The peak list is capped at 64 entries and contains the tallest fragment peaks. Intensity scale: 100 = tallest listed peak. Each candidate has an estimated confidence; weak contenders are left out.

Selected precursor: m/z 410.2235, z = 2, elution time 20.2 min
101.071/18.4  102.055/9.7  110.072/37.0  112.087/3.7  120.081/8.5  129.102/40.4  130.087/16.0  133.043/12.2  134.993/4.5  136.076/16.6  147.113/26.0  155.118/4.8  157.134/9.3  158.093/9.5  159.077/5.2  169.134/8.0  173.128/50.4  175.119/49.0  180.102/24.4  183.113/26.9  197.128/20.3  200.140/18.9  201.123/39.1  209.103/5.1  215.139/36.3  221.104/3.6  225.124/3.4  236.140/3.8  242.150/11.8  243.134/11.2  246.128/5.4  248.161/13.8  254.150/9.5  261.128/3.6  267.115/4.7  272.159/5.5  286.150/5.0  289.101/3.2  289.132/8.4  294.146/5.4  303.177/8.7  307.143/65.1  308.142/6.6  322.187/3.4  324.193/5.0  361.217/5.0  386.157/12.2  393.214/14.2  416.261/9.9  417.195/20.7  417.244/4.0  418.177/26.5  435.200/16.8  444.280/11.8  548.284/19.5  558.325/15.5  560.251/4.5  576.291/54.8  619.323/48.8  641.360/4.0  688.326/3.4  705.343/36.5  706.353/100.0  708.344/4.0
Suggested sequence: ISALQC(cam)K 0.99
Modifications: carbamidomethylation on C6; Calculated mass: 818.4320 Da; Error: +0.5 ppm; Explained intensity: 50%; Bond coverage: 6 of 6; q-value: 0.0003; Order taken from the database: none
Peaks accounted for: y1 147.113; y2 307.143; y3 435.200; y4 548.284; y5 619.323; y6 706.353; b2 201.123; b3 272.159; y1-H2O 129.102; y1-NH3 130.087; y2-H2O 289.132; y3-NH3 418.177; b2-H2O 183.113; b3-H2O 254.150; a2 173.128; int(SA) 159.077; int(LQ) 242.150; imm Q 101.071; imm C(cam) 133.043

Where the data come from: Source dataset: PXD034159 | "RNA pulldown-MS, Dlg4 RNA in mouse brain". This one is from Mus musculus. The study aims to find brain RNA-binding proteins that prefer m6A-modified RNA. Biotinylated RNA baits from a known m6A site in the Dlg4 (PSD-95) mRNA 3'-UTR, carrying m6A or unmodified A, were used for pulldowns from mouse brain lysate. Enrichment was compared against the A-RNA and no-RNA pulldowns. Sample conditions: material: brain lysate; extract: RNA pulldown eluate (biotin elution). The proteins were cleaved with trypsin. The spectra were recorded on Q Exactive HF.